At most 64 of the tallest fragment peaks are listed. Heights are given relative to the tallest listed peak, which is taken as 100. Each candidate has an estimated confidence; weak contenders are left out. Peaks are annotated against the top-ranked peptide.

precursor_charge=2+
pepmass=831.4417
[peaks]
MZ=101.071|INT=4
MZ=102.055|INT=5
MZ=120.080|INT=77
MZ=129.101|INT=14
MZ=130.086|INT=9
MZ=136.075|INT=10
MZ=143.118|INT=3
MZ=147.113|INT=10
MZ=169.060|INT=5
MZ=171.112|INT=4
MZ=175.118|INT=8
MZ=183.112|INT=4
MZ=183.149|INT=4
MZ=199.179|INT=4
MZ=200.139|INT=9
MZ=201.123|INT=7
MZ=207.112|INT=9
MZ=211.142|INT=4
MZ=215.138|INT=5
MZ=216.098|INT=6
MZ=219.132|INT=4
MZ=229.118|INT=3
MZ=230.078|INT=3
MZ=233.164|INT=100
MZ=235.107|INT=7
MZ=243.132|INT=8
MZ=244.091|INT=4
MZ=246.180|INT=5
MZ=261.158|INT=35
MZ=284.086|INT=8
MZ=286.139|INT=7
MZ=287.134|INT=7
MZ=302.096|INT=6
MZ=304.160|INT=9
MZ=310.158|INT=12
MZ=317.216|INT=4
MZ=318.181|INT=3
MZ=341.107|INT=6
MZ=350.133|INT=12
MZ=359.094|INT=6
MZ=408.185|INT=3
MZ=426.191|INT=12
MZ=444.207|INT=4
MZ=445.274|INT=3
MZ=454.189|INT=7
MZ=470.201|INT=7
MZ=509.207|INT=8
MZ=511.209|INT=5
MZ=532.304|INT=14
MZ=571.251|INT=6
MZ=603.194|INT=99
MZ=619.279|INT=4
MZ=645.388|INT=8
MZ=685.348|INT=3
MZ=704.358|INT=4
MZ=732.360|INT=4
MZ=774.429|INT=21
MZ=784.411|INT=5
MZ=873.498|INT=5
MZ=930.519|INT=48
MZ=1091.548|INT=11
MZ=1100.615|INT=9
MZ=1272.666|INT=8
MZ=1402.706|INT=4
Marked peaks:
147.113	y1 +K
246.180	y2 +V
317.216	y3 +A
445.274	y4 +Q
532.304	y5 +S
645.388	y6 +I
774.429	y7 +E
873.498	y8 +V
930.519	y9 +G
1100.615	y11 +GI
1272.666	y13 +GD
261.158	b2 +FI
732.360	b7
129.101	y1-H2O
130.086	y1-NH3
233.164	a2
704.358	a7
143.118	internal GI-CO
171.112	internal GI
183.112	internal IS-H2O
201.123	internal IS
215.138	internal IE-CO
216.098	internal SQ
229.118	internal VE
230.078	internal GDG
243.132	internal IE
284.086	internal EGD-H2O
286.139	internal DGI
287.134	internal SQA
302.096	internal EGD
101.071	immonium Q
102.055	immonium E
120.080	immonium F
Leading candidate: FIEGDGIGVEISQAVK
Confidence in the match: 99%
Modified residues: none; Formula: C74H120N18O25; Calculated monoisotopic mass: 1660.8672 Da; Explained intensity: 61%; Bond coverage: 12 of 15; Precursor neutral mass: 1660.869 Da; Specificity: one end was not made by the enzyme

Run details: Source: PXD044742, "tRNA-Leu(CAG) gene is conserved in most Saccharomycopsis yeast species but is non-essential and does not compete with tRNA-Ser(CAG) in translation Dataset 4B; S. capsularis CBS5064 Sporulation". Source organism: Saccharomycopsis capsularis. Cells scraped from sporulation plates; PreOmics iST lysis, reduction, alkylation, LysC/trypsin digestion, with or without iST fractionation; C18 nanoLC (60 or 180 min) on Q Exactive, data-dependent top-12 HCD. Sample conditions: strain: CBS 5064; material: cells; treatment: sporulation conditions; medium: YM agar; time: 24 days at 25 °C. The protease here was trypsin. Mass spectrometer used: Q Exactive. Note that fragments of known charge are reported as if singly charged.